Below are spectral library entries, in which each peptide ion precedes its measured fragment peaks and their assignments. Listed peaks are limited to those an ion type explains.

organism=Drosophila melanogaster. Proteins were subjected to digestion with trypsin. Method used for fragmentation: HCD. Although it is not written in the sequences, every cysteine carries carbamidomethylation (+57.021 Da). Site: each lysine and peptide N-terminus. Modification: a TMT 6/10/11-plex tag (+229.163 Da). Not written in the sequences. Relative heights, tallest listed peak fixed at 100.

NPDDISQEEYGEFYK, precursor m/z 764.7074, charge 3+
120.081:17 (immonium F)
136.076:50 (immonium Y)
187.072:6 (int. GE)
216.098:11 (int. SQ)
221.092:5 (int. YG)
230.170:27 (whole tag)
241.082:11 (int. EE-H2O)
258.109:6 (int. QE)
259.093:6 (int. EE)
316.219:3 (a1)
328.115:8 (int. PDD)
344.214:24 (b1)
345.141:4 (int. SQE)
350.135:4 (int. EYG)
376.276:36 (y1)
539.340:41 (y2)
556.294:14 (b3)
671.321:100 (b4)
686.409:30 (y3)
756.410:3 (a5)
784.406:35 (b5)
815.452:8 (y4)
843.444:3 (a6)
853.428:14 (b6-H2O)
871.438:18 (b6)
872.475:26 (y5)
971.502:4 (a7)
981.487:4 (b7-H2O)
999.498:12 (b7)
1035.538:10 (y6)
1128.540:9 (b8)
1164.581:3 (y7)
1257.584:9 (b9)
Chance of being right: 0.99

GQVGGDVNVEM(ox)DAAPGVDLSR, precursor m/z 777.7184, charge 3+
155.082:8 (int. PG)
158.093:4 (y1-NH3)
169.097:3 (int. AP)
175.119:15 (y1)
186.124:5 (int. VN-CO)
201.123:3 (int. LS)
214.119:7 (int. VN)
229.119:3 (int. VE)
230.077:6 (int. GGD)
230.170:9 (whole tag)
245.125:4 (y2-NH3)
254.150:4 (int. PGV)
259.075:10 (int. EM(ox)-H2O)
262.151:5 (y2)
263.070:10 (int. M(ox)D)
277.085:3 (int. EM(ox))
287.192:3 (b1)
329.146:3 (int. DVN)
334.107:5 (int. M(ox)DA)
369.177:12 (int. PGVD)
372.203:3 (y7^2)
374.102:14 (int. EM(ox)D-H2O)
375.236:21 (y3)
387.256:4 (a2)
392.113:4 (int. EM(ox)D)
415.251:19 (b2)
486.324:6 (a3)
490.262:7 (y4)
514.320:18 (b3)
571.342:8 (b4)
628.364:6 (b5)
646.352:9 (y6)
726.377:5 (y7-NH3)
743.396:100 (b6)
814.444:14 (y8)
842.458:20 (b7)
885.480:16 (y9)
928.509:5 (a8)
956.502:40 (b8)
1000.507:8 (y10)
1027.577:3 (a9)
1055.570:9 (b9)
1083.546:7 (y11-CH4SO)
1184.612:5 (b10)
1212.587:7 (y12-CH4SO)
Chance of being right: 0.99

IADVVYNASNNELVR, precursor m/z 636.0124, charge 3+
102.055:3 (immonium E)
112.087:4 (immonium R-NH3)
136.076:90 (immonium Y)
141.066:4 (int. AS-H2O)
158.092:11 (y1-NH3)
159.076:6 (int. AS)
175.119:27 (y1)
186.087:5 (int. NA)
187.072:3 (int. AD)
202.082:3 (int. SN)
216.098:3 (int. NE-CO)
230.170:28 (whole tag)
244.093:12 (int. NE)
257.161:4 (y2-NH3)
274.187:4 (y2)
278.114:5 (int. YN)
315.259:12 (a1)
343.254:25 (b1)
387.271:7 (y3)
414.291:7 (b2)
516.314:3 (y4)
529.319:100 (b3)
600.392:7 (a4)
628.387:46 (b4)
630.357:4 (y5)
727.456:18 (b5)
744.399:4 (y6)
831.433:9 (y7)
902.469:5 (y8)
1016.513:5 (y9)
Chance of being right: 0.99